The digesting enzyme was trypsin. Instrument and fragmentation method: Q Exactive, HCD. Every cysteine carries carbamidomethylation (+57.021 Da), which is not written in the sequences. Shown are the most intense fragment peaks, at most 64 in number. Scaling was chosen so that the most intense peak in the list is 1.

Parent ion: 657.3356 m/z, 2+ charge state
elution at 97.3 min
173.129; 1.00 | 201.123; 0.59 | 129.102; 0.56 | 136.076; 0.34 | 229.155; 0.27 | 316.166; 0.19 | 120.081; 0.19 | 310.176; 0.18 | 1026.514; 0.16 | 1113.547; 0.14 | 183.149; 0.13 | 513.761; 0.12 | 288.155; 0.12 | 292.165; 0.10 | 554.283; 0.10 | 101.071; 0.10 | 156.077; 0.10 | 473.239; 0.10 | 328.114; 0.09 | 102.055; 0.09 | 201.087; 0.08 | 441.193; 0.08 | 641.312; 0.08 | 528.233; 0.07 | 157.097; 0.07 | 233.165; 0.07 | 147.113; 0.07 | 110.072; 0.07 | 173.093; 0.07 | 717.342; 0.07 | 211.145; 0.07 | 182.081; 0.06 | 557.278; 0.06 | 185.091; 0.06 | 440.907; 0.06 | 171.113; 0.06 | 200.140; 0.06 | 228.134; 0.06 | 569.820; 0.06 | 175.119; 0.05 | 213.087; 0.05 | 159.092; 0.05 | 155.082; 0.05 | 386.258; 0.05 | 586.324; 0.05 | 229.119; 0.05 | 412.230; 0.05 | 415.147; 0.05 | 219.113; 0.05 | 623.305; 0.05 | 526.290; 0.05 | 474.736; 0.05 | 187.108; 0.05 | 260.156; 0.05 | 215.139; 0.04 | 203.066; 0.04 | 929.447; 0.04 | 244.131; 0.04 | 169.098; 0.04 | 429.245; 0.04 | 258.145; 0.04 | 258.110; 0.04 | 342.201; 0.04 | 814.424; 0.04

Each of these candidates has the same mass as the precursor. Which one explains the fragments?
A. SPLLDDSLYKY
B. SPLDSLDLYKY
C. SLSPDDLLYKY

(C)
Matching b and y ions: 7 for A, 6 for B and 10 for C.

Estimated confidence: very strong, 99%
Interpreted peaks:
mz,ion
182.081,y1
310.176,y2
473.239,y3
586.324,y4
1026.514,y8
513.761,y8^2+
1113.547,y9
557.278,y9^2+
201.123,b2
288.155,b3
292.165,y2-H2O
173.129,a2
157.097,int(SP-CO)
185.091,int(SP)
213.087,int(PD)
229.119,int(DL)
328.114,int(PDD)
342.201,int(DLL)
415.147,int(SPDD)
554.283,int(PDDLL)
717.342,int(PDDLLY)
136.076,immonium Y